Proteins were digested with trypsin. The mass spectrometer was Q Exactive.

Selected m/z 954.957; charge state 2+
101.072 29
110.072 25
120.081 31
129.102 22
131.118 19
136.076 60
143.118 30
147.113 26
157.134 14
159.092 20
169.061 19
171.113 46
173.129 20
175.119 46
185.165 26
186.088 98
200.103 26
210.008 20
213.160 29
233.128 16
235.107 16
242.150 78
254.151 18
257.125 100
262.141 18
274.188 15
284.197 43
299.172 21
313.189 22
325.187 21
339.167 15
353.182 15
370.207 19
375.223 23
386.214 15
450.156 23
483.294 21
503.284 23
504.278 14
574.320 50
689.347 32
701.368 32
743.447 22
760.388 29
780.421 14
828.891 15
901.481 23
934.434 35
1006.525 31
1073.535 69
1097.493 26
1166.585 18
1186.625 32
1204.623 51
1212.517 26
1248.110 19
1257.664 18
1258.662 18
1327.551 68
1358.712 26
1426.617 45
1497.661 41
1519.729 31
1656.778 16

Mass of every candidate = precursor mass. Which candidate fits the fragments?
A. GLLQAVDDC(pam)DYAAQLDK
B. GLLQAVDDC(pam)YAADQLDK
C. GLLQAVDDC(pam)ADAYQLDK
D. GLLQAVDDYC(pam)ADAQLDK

Answer: D

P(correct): 99%
Ion assignments: 147.113 y_1, 262.141 y_2, 375.223 y_3, 503.284 y_4, 574.320 y_5, 689.347 y_6, 760.388 y_7, 934.434 y_8, 1097.493 y_9, 1212.517 y_10, 1327.551 y_11, 1426.617 y_12, 1497.661 y_13, 171.113 b_2, 284.197 b_3, 483.294 b_5, 129.102 y_1-H2O, 143.118 a_2, 299.172 internal QAV, 313.189 internal LQA, 101.072 immonium Q, 136.076 immonium Y
Apparently also in the isolation window: GQAIYAYITLNHGEEPTPELYTEVR (3+), giving 175.119 y_1, 186.088 b_2, 257.125 b_3, 274.188 y_2, 370.207 b_4, 504.278 y_4, 1006.525 y_8, 1204.623 y_10, 1519.729 y_13